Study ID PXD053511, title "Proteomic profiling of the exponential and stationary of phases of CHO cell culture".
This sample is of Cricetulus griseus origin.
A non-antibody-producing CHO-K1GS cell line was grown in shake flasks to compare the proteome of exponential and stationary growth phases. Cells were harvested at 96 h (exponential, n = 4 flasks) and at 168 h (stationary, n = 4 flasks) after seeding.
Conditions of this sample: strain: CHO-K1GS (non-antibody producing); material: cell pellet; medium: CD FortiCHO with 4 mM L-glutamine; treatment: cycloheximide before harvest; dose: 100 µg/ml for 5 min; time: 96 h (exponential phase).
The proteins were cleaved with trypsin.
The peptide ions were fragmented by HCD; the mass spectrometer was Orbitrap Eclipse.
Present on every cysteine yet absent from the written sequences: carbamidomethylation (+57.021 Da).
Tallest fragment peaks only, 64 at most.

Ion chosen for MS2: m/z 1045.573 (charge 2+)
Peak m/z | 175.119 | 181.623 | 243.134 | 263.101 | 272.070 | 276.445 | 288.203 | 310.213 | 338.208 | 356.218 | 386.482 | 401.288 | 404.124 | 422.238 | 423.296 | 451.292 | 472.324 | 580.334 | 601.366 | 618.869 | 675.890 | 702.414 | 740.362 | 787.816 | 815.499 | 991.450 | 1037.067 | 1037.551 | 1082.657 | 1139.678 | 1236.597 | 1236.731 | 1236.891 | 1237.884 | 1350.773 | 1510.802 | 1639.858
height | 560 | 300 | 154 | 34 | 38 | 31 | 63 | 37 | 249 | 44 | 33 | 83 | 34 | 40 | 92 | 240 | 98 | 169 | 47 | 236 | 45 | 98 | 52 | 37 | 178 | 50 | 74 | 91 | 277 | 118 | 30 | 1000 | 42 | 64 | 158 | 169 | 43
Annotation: 175.119 -> y1+; 243.134 -> int(LE); 288.203 -> y2+; 310.213 -> a3+; 338.208 -> b3+; 356.218 -> int(LLE); 401.288 -> y3+; 404.124 -> int(ECN); 422.238 -> int(PGPGI); 423.296 -> a4+; 451.292 -> b4+; 472.324 -> y4+; 580.334 -> b5+; 601.366 -> y5+; 618.869 -> y12++; 675.890 -> y13++; 702.414 -> y6+; 740.362 -> b6+; 815.499 -> y7+; 991.450 -> b9-NH3+; 1082.657 -> y10+; 1139.678 -> y11+; 1236.731 -> y12+; 1350.773 -> y13+; 1510.802 -> y14+; 1639.858 -> y15+
Best match: (pyro)-QLLLECNPGPGILTEALLR
Match confidence: confident
Formula: C93H156N24O28S
Theoretical neutral mass: 2089.1242 Da
Intensity explained: 85%
Bond coverage: 14 of 18
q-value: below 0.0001
Precursor neutral mass: 2089.131 Da